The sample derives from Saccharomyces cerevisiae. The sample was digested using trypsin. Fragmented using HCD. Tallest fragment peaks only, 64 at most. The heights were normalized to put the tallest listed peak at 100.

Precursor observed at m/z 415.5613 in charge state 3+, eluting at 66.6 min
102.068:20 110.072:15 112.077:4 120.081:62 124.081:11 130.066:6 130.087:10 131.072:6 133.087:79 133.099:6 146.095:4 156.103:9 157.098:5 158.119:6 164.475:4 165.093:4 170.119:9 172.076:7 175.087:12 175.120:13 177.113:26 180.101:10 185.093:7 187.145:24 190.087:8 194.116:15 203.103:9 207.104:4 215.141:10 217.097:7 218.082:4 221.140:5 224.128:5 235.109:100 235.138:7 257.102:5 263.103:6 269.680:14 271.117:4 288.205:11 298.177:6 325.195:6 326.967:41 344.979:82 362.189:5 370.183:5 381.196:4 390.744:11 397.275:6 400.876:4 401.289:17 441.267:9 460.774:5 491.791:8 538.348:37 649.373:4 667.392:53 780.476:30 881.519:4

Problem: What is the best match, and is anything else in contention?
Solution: DFTTIEHLLR
ID confidence: almost certain

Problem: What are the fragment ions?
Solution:
110.072  imm. H
120.081  imm. F
175.120  y1
185.093  internal TT-18
187.145  internal TI-28
203.103  internal TT
215.141  internal TI
235.109  a2
263.103  b2
269.680  y4(2+)
288.205  y2
325.195  y5-18(2+)
390.744  y6(2+)
401.289  y3
441.267  y7(2+)
491.791  y8(2+)
538.348  y4
649.373  y5-18
667.392  y5
780.476  y6
881.519  y7